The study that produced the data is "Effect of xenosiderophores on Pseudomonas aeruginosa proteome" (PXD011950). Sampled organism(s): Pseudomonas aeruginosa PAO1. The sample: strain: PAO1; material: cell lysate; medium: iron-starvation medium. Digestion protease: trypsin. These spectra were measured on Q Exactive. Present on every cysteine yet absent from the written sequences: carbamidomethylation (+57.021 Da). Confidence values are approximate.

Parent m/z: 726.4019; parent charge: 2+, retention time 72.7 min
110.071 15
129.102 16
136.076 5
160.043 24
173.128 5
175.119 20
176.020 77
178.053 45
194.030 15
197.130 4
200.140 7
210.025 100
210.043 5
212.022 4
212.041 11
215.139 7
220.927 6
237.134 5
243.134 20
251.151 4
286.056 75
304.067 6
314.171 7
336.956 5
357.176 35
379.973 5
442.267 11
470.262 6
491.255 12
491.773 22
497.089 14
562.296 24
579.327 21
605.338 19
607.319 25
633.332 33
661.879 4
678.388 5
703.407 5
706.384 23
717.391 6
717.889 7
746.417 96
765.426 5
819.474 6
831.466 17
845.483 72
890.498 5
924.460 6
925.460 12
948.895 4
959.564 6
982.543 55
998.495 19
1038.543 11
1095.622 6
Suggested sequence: LENLHVLAASQTR (very strong, 99%)
Modifications: none
Formula: C62H106N20O20
Calculated monoisotopic mass: 1450.7892 Da
Intensity explained: 51%
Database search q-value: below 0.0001
From protein: Septum site-determining protein MinD (minD, Q9HYZ6)
Position in protein: 80-92
Protein's organism: Pseudomonas aeruginosa
Order not shown by the fragments: L1-E2, S10-T12
Assigned peaks:
110.071 15 immonium H
129.102 16 ?
136.076 5 ?
160.043 24 ?
173.128 5 ?
175.119 20 y1
176.020 77 ?
178.053 45 ?
194.030 15 ?
197.130 4 ?
200.140 7 ?
210.025 100 ?
210.043 5 ?
212.022 4 ?
212.041 11 ?
215.139 7 a2
220.927 6 ?
237.134 5 internal-HV
243.134 20 b2
251.151 4 internal-LH
286.056 75 ?
304.067 6 ?
314.171 7 ?
336.956 5 ?
357.176 35 b3
379.973 5 ?
442.267 11 a4
470.262 6 b4
491.255 12 y4
491.773 22 y9^2
497.089 14 ?
562.296 24 y5
579.327 21 a5
605.338 19 y11^2
607.319 25 b5
633.332 33 y6
661.879 4 ?
678.388 5 ?
703.407 5 ?
706.384 23 b6
717.391 6 p-H2O^2
717.889 7 p-NH3^2
746.417 96 y7
765.426 5 ?
819.474 6 b7
831.466 17 ?
845.483 72 y8
890.498 5 b8
924.460 6 ?
925.460 12 ?
948.895 4 ?
959.564 6 ?
982.543 55 y9
998.495 19 ?
1038.543 11 ?
1095.622 6 y10